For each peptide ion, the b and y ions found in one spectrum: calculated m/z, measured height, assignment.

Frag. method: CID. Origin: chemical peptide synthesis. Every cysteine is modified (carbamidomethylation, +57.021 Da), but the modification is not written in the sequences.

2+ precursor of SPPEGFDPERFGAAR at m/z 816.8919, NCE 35
MZ = 374.215, intensity = 2.0, id = y4
MZ = 411.187, intensity = 3.0, id = b4
MZ = 452.243, intensity = 30.0, id = y8^2
MZ = 468.209, intensity = 1.0, id = b5
MZ = 521.283, intensity = 5.0, id = y5
MZ = 611.802, intensity = 22.0, id = y11^2
MZ = 615.277, intensity = 4.0, id = b6
MZ = 658.799, intensity = 2.0, id = b12^2
MZ = 676.323, intensity = 2.0, id = y12^2
MZ = 677.384, intensity = 8.0, id = y6
MZ = 694.318, intensity = 5.0, id = b13^2
MZ = 724.849, intensity = 41.0, id = y13^2
MZ = 729.836, intensity = 4.0, id = b14^2
MZ = 730.304, intensity = 50.0, id = b7
MZ = 773.376, intensity = 5.0, id = y14^2
MZ = 806.427, intensity = 2.0, id = y7
MZ = 903.480, intensity = 100.0, id = y8
MZ = 956.400, intensity = 5.0, id = b9
MZ = 1018.506, intensity = 1.0, id = y9
MZ = 1112.501, intensity = 2.0, id = b10
MZ = 1351.639, intensity = 3.0, id = y12
MZ = 1458.665, intensity = 5.0, id = b14

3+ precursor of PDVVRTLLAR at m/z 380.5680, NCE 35
MZ = 175.119, intensity = 1.0, id = y1
MZ = 213.087, intensity = 11.0, id = b2
MZ = 246.156, intensity = 2.0, id = y2
MZ = 284.166, intensity = 3.0, id = b5^2
MZ = 312.155, intensity = 3.0, id = b3
MZ = 359.240, intensity = 7.0, id = y3
MZ = 365.240, intensity = 2.0, id = y6^2
MZ = 391.232, intensity = 2.0, id = b7^2
MZ = 414.774, intensity = 17.0, id = y7^2
MZ = 464.309, intensity = 40.0, id = y8^2
MZ = 521.822, intensity = 100.0, id = y9^2
MZ = 573.372, intensity = 2.0, id = y5

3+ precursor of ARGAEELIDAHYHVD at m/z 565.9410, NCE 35
MZ = 228.146, intensity = 2.0, id = b2
MZ = 233.113, intensity = 11.0, id = y2
MZ = 285.167, intensity = 2.0, id = b3
MZ = 335.651, intensity = 3.0, id = y5^2
MZ = 356.204, intensity = 2.0, id = b4
MZ = 364.190, intensity = 5.0, id = b7^2
MZ = 370.172, intensity = 6.0, id = y3
MZ = 371.169, intensity = 14.0, id = y6^2
MZ = 420.732, intensity = 4.0, id = b8^2
MZ = 428.683, intensity = 7.0, id = y7^2
MZ = 478.246, intensity = 11.0, id = b9^2
MZ = 485.247, intensity = 29.0, id = b5
MZ = 513.764, intensity = 7.0, id = b10^2
MZ = 533.235, intensity = 26.0, id = y4
MZ = 541.767, intensity = 25.0, id = y9^2
MZ = 582.294, intensity = 12.0, id = b11^2
MZ = 606.288, intensity = 4.0, id = y10^2
MZ = 614.289, intensity = 19.0, id = b6
MZ = 663.826, intensity = 14.0, id = b12^2
MZ = 670.294, intensity = 9.0, id = y5
MZ = 670.810, intensity = 7.0, id = y11^2
MZ = 706.328, intensity = 5.0, id = y12^2
MZ = 727.373, intensity = 41.0, id = b7
MZ = 732.355, intensity = 100.0, id = b13^2
MZ = 734.839, intensity = 8.0, id = y13^2
MZ = 741.331, intensity = 5.0, id = y6
MZ = 781.889, intensity = 15.0, id = b14^2
MZ = 812.889, intensity = 5.0, id = y14^2
MZ = 840.457, intensity = 7.0, id = b8
MZ = 856.358, intensity = 20.0, id = y7
MZ = 955.484, intensity = 8.0, id = b9
MZ = 969.442, intensity = 7.0, id = y8
MZ = 1026.521, intensity = 4.0, id = b10

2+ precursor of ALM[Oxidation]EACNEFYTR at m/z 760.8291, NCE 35
MZ = 276.167, intensity = 16.0, id = y2
MZ = 332.164, intensity = 6.0, id = b3
MZ = 439.230, intensity = 41.0, id = y3
MZ = 461.206, intensity = 9.0, id = b4
MZ = 532.244, intensity = 20.0, id = b5
MZ = 586.298, intensity = 39.0, id = y4
MZ = 668.768, intensity = 100.0, id = y10^2
MZ = 692.274, intensity = 14.0, id = b6
MZ = 715.341, intensity = 15.0, id = y5
MZ = 725.310, intensity = 6.0, id = y11^2
MZ = 806.317, intensity = 5.0, id = b7
MZ = 829.384, intensity = 29.0, id = y6
MZ = 935.360, intensity = 15.0, id = b8
MZ = 989.415, intensity = 76.0, id = y7
MZ = 1060.452, intensity = 38.0, id = y8
MZ = 1082.428, intensity = 19.0, id = b9
MZ = 1189.494, intensity = 39.0, id = y9
MZ = 1245.491, intensity = 15.0, id = b10
MZ = 1336.530, intensity = 4.0, id = y10
MZ = 1346.539, intensity = 6.0, id = b11